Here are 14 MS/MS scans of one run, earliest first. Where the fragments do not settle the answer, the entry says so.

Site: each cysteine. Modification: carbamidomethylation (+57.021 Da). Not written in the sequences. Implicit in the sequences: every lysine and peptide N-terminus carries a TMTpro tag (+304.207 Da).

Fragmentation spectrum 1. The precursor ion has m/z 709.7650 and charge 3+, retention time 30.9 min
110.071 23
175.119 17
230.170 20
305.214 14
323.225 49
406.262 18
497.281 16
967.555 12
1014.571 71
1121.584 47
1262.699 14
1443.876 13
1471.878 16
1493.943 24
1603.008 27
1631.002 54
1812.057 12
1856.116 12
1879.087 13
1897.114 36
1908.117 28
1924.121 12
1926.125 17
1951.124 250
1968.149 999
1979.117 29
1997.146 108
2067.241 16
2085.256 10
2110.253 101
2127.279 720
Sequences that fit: {"KLRPLYNHPAGPR": "90%"}
Peak annotations:
imm H	110.07
y1	175.12
intact tag	305.21
y5	497.28
y10	1121.58
b7	1493.94
a8	1603.01
b8	1631.00
b11	1856.12
parent	2127.28

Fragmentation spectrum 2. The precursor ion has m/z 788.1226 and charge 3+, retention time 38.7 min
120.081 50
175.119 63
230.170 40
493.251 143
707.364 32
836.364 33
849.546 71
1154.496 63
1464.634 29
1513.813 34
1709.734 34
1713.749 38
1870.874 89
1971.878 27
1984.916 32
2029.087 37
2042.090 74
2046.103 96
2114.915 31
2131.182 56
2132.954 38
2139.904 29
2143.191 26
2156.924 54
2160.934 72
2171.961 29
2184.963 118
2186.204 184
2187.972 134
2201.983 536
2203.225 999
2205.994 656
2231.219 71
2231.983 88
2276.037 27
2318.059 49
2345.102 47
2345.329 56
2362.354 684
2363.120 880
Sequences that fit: {"QEFEKQDELKR": "60%", "something unlisted": "40%"}
Peak annotations:
imm F	120.08
y1	175.12
y4	849.55
b7	1513.81
parent	2362.35

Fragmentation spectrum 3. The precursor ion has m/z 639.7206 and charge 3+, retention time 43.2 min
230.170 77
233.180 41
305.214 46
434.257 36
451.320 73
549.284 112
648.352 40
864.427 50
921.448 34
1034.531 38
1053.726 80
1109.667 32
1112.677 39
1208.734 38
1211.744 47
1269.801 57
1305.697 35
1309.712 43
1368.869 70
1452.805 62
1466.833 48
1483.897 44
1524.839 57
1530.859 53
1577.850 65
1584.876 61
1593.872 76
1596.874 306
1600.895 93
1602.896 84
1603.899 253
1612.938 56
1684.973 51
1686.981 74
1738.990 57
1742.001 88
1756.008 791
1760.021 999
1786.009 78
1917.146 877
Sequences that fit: {"EDVSEGLKK": "90%"}
Peak annotations:
intact tag	305.21
b1	434.26
y1	451.32
b2	549.28
b3	648.35
b5	864.43
b6	921.45
b7	1034.53
y4	1053.73
y6	1269.80
y7	1368.87
b8	1466.83
y8	1483.90
parent	1917.15

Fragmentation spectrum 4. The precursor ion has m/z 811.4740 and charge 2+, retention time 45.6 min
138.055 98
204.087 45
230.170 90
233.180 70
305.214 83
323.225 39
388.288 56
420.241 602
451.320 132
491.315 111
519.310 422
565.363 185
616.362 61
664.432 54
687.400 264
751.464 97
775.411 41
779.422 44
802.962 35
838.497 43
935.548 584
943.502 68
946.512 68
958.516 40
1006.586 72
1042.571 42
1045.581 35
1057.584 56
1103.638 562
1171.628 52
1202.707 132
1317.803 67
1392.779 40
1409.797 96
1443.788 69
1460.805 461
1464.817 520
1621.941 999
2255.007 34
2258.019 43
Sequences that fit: {"DVPAPSSVNK": "99%"}
Peak annotations:
intact tag	305.21
b1	420.24
y1	451.32
a2	491.32
b2	519.31
y2	565.36
b3	616.36
y3	664.43
b4	687.40
y4	751.46
parent-17(2+)	802.96
y5	838.50
y6	935.55
b7	958.52
y7	1006.59
b8	1057.58
y8	1103.64
b9	1171.63
y9	1202.71
parent	1621.94

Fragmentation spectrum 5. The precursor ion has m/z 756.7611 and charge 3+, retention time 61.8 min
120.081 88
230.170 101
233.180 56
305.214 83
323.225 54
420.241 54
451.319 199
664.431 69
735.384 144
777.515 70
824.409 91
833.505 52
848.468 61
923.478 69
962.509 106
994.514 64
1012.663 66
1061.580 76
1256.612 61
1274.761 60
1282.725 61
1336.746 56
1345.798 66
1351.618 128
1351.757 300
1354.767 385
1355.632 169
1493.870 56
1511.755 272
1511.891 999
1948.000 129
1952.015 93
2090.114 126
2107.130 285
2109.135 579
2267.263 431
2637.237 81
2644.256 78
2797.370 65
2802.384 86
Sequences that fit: {"NFEEVAFDEKK": "90%"}
Peak annotations:
imm F	120.08
intact tag	305.21
y1	451.32
b4	824.41
b5	923.48
b6	994.51
y3	1012.66
b8	1256.61
y5	1274.76
y6	1345.80

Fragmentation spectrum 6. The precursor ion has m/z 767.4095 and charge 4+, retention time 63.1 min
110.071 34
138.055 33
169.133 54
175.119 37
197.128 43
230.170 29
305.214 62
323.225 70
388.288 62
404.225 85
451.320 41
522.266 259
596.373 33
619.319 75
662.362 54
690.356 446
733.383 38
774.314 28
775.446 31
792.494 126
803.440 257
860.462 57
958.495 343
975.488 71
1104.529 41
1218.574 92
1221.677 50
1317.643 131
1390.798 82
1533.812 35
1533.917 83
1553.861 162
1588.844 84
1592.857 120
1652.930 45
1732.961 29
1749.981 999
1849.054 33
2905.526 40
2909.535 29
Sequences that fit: {"GCPALGDENVPVYKPQTLDTQR": "99%"}
Peak annotations:
int. VP-28	169.13
y1	175.12
int. VP	197.13
intact tag	305.21
y3	404.23
b2	522.27
int. YK	596.37
b3	619.32
a4	662.36
b4	690.36
y6	733.38
a5	775.45
int. PVYK	792.49
b5	803.44
b6	860.46
y8	958.50
b7	975.49
b8	1104.53
b9	1218.57
b10	1317.64
y9	1390.80
parent(2+)	1533.81
y10	1553.86
y11	1652.93
y12-17	1732.96
y12	1749.98
y13	1849.05

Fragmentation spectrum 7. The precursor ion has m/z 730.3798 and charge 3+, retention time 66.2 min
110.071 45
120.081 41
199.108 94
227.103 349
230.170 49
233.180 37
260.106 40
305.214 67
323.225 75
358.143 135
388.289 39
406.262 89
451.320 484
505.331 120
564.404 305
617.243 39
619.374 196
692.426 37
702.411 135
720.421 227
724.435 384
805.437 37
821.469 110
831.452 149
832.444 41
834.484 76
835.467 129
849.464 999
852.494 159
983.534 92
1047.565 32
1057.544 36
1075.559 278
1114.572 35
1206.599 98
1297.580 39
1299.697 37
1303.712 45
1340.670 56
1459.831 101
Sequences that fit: {"TVNTEPEMMQCLK": "99%"}
Peak annotations:
int. EP-28	199.11
int. EP	227.10
int. MQ	260.11
intact tag	305.21
int. PEM	358.14
b1	406.26
y1	451.32
b2	505.33
y2	564.40
int. PEMMQ	617.24
b3	619.37
a4	692.43
b4-18	702.41
b4	720.42
y3	724.44
a5	821.47
b5-18	831.45
b5-17	832.44
y4-18	834.48
y4-17	835.47
b5	849.46
y4	852.49
y5	983.53
a7	1047.57
b7-18	1057.54
b7	1075.56
y6	1114.57
b8	1206.60
y8	1340.67

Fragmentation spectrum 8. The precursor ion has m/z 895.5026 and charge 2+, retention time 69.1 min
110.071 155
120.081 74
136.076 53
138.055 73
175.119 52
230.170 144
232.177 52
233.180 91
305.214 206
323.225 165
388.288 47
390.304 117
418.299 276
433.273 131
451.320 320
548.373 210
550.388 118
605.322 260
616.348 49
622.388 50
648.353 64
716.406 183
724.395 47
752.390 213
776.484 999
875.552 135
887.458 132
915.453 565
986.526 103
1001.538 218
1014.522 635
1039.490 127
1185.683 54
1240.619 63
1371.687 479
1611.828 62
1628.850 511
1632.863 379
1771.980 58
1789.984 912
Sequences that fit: {"QGDFYVPEVK": "99%"}
Peak annotations:
imm F	120.08
imm Y	136.08
intact tag	305.21
b1	433.27
y1	451.32
y2	550.39
b3	605.32
a4	724.40
b4	752.39
y4	776.48
y5	875.55
a5	887.46
b5	915.45
a6	986.53
b6	1014.52
y7	1185.68
b8	1240.62

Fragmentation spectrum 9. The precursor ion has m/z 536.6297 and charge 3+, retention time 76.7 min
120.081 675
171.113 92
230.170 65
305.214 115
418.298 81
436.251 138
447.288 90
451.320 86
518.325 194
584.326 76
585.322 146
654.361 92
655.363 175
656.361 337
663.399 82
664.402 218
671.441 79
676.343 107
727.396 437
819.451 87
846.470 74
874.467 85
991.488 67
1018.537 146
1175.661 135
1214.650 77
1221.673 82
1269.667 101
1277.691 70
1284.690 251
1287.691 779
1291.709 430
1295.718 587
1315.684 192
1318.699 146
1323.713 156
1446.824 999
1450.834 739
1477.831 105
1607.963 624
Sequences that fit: {"AAAVSDIQELMR": "90%"}
Peak annotations:
intact tag	305.21
b2	447.29
b3	518.33
y5	676.34
b6	819.45
y8	991.49

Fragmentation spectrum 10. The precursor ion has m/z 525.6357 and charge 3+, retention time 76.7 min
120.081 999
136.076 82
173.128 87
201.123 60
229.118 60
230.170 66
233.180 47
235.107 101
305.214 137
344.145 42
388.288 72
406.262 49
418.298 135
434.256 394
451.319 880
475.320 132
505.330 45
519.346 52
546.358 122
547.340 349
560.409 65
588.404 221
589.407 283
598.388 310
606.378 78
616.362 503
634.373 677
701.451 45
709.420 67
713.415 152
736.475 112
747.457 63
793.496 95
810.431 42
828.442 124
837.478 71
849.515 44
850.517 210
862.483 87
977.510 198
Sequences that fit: {"ELSLDDFK": "99%"}
Peak annotations:
imm F	120.08
int. LS-28	173.13
int. LS	201.12
int. LD	229.12
intact tag	305.21
int. LDD	344.15
a1	406.26
b1	434.26
y1	451.32
a2	519.35
b2	547.34
y2	598.39
a3	606.38
b3-18	616.36
b3	634.37
y3	713.42
b4	747.46
y4-18	810.43
y4	828.44
b5	862.48
b6	977.51

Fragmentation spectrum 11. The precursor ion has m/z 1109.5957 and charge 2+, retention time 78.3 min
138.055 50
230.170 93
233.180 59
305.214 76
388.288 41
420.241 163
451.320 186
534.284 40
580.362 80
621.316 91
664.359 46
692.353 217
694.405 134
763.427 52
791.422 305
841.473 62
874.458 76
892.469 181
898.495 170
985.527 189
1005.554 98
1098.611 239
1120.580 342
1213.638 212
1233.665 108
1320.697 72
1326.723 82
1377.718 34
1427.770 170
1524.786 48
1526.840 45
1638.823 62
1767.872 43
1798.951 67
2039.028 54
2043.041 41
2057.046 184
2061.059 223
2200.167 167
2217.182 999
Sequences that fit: {"DGGSAVTIDLSGFNEK": "99%"}
Peak annotations:
intact tag	305.21
b1	420.24
y1	451.32
b3	534.28
y2	580.36
b4	621.32
a5	664.36
b5	692.35
y3	694.41
a6	763.43
b6	791.42
y4	841.47
b7-18	874.46
b7	892.47
y5	898.50
y6	985.53
b8	1005.55
y7	1098.61
b9	1120.58
y8	1213.64
b10	1233.67
b11	1320.70
y9	1326.72
b12	1377.72
y10	1427.77
b13	1524.79
y11	1526.84
b14	1638.82
b15	1767.87
y15	1798.95

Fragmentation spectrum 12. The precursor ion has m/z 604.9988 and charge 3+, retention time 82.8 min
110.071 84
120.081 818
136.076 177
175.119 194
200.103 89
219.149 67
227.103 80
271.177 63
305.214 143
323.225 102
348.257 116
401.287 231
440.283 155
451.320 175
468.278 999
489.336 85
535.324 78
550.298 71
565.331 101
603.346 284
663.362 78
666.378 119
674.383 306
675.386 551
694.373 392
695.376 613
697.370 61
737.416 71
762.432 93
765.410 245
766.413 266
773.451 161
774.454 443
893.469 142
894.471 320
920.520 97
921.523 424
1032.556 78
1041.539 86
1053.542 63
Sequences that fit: {"YPEAQFVASDILR": "99%"}
Peak annotations:
imm F	120.08
imm Y	136.08
y1	175.12
int. AQ	200.10
int. PE	227.10
y2-17	271.18
intact tag	305.21
y3	401.29
a1	440.28
b1	468.28
b2	565.33
y5	603.35
a3	666.38
y6	674.38
b3	694.37
a4	737.42
b4	765.41
y7	773.45
b5	893.47
y8	920.52

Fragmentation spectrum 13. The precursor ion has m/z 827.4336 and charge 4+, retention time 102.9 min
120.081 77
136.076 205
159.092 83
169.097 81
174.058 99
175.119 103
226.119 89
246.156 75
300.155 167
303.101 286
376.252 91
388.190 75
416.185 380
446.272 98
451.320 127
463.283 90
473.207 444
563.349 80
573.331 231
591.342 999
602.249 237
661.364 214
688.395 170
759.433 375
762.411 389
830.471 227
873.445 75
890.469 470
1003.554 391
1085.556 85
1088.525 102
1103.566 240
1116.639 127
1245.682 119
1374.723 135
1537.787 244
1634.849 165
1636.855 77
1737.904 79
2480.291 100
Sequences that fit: {"ASQPAADGTPAGLGATVYEEILQTSQSIAR": "99%"}
Peak annotations:
imm Y	136.08
int. PA	169.10
y1	175.12
int. QP	226.12
y2	246.16
b1	376.25
y4	446.27
b2	463.28
a3	563.35
b3-18	573.33
b3	591.34
y6	661.36
b4	688.40
b5	759.43
y7	762.41
b6	830.47
y8-17	873.45
y8	890.47
y9	1003.55
b9-18	1085.56
b9	1103.57
y10	1116.64
y11	1245.68
y12	1374.72
y13	1537.79
y14	1636.86
y15	1737.90

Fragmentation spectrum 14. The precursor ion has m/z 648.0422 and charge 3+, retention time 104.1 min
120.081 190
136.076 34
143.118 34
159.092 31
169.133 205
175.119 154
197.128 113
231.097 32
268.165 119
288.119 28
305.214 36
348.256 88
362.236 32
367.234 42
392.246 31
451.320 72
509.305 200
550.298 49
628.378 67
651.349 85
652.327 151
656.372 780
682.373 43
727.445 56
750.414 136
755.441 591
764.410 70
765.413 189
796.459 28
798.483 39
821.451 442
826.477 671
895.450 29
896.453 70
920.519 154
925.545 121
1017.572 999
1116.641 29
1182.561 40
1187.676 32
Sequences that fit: {"GFFVAVPVAVTFLDR": "99%"}
Peak annotations:
imm F	120.08
int. VP-28	169.13
y1	175.12
int. VP	197.13
int. AVP	268.17
intact tag	305.21
b1	362.24
int. VAVP	367.23
b2	509.31
y4	550.30
a3	628.38
y5	651.35
b3	656.37
a4	727.45
y6	750.41
b4	755.44
a5	798.48
y7	821.45
b5	826.48
y8	920.52
b6	925.55
y9	1017.57
y10	1116.64
y11	1187.68

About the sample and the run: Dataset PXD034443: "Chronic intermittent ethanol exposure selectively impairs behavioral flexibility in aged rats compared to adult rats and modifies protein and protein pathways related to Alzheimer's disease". Sample: Rattus norvegicus. Recorded for this sample: material: hippocampus; time: aged (70 weeks old at start); tmt mix: ethanol gavage and water gavage rats; fraction: 24. Protein digestion was performed with trypsin. Measured on Q Exactive HF.